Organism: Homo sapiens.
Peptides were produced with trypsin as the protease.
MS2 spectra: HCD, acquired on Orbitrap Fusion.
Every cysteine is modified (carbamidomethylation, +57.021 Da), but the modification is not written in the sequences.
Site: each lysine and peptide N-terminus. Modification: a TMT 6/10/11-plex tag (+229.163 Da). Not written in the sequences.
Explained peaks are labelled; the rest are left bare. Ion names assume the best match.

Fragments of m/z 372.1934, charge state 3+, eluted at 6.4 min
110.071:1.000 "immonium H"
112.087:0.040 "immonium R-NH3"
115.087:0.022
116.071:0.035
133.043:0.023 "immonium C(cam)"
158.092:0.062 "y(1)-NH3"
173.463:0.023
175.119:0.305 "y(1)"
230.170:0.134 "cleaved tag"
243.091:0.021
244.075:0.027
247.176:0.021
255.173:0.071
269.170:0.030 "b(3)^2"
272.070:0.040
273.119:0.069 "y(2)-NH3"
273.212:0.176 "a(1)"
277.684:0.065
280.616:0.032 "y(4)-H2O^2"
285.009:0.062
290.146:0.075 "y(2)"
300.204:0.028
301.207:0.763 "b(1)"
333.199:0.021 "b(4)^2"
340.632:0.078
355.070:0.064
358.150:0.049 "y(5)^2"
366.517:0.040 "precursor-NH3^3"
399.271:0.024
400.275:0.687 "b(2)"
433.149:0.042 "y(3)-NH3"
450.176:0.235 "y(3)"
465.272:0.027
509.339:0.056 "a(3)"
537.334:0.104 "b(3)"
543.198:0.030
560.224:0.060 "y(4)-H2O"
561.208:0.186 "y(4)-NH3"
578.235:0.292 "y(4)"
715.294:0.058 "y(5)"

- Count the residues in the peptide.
  7 residues in total.

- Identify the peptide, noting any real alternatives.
  AVHQCDR
Assignment confidence: 99%

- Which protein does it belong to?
  Cytosolic Fe-S cluster assembly factor NUBP2 (NUBP2, Q9Y5Y2), residues 68 to 74.

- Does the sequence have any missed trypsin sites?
  None present.

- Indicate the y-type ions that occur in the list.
  y1, y2, y3, y4 and y5.